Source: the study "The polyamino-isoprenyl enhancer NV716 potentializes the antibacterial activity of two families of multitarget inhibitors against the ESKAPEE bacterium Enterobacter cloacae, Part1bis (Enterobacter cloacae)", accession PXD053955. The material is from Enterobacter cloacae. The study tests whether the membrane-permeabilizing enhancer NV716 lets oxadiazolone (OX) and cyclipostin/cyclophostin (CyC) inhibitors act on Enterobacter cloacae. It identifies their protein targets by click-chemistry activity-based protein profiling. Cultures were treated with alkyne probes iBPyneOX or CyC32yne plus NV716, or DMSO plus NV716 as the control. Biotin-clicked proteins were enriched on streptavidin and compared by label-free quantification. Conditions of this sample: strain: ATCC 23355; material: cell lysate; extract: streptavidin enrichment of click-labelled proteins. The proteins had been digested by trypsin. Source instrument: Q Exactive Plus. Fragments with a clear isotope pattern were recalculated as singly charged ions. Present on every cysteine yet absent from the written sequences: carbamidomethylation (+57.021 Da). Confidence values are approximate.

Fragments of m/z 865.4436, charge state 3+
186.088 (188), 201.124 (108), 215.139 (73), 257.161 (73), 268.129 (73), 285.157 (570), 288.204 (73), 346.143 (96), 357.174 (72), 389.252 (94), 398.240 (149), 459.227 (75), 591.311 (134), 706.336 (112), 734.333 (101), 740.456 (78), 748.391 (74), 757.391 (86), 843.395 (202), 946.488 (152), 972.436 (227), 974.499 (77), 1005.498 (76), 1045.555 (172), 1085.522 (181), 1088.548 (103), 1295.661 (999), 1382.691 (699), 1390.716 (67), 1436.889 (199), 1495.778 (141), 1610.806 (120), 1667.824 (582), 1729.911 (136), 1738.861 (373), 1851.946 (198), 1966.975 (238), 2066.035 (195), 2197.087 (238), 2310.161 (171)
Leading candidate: NAVIMVDLAGDISPLLEHDSDTLR
Confidence in the match: confident
Calculated mass: 2593.3058 Da
Precursor error: +1.2 ppm
Backbone bonds with an ion: 19 of 23
Protein: Exodeoxyribonuclease I (sbcB, A0A7H8UKR9)
Protein's organism: Enterobacter cloacae
Neutral mass: 2593.309 Da
Residues whose order the peaks leave open: N1-A2, P14-L15, S20-D21, L23-R24
Assignments: 288.204 (y2); 389.252 (y3); 591.311 (y5); 706.336 (y6); 843.395 (y7); 972.436 (y8); 1085.522 (y9); 1295.661 (y11); 1382.691 (y12); 1495.778 (y13); 748.391 (y13++); 1610.806 (y14); 1667.824 (y15); 1738.861 (y16); 1851.946 (y17); 1966.975 (y18); 2066.035 (y19); 2197.087 (y20); 2310.161 (y21); 186.088 (b2); 285.157 (b3); 398.240 (b4); 268.129 (b3-NH3); 257.161 (a3); 201.124 (internal-IS); 215.139 (internal-TL); 346.143 (internal-MVD); 357.174 (internal-DLAG); 459.227 (internal-IMVD)